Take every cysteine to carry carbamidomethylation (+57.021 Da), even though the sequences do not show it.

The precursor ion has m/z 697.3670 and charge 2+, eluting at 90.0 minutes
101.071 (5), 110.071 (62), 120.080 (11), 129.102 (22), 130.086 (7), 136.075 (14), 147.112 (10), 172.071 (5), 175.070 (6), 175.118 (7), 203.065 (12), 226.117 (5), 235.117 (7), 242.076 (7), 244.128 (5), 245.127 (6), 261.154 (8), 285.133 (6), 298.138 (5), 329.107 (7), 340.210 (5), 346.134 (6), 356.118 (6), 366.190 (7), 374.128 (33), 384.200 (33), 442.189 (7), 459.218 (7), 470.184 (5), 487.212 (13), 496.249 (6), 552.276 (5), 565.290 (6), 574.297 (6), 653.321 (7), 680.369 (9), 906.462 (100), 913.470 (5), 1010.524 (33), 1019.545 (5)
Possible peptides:
* VFHPFITGAYNK - 0.99
Molecular formula: C68H96N16O16
Calculated mass: 1392.7190 Da
Matched intensity: 50%
Cleavages seen: 7 of 11
Protein: Vigilin (HDLBP, A0A671VJ82)
Protein's organism: Sparus aurata
Precursor neutral mass: 1392.719 Da
Labelled peaks:
110.071	imm H
1010.524	y9
384.200	b3
129.102	y1-H2O
136.075	imm Y
120.080	imm F
147.112	y1
261.154	y2
130.086	y1-NH3
235.117	HP internal
653.321	y6
366.190	b3-H2O
565.290	y10-H2O^2
245.127	PF internal
574.297	y10^2
285.133	FH internal
913.470	y8
244.128	y2-NH3
552.276	y5

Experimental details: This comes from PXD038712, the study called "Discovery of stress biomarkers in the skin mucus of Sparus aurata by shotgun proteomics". Sampled organism(s): Sparus aurata. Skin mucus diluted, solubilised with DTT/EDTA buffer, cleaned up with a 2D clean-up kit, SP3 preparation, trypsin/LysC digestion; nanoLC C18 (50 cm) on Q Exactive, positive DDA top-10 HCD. Sample details: material: skin mucus; treatment: repeated net-handling. The digest was prepared with trypsin. Acquired on Q Exactive.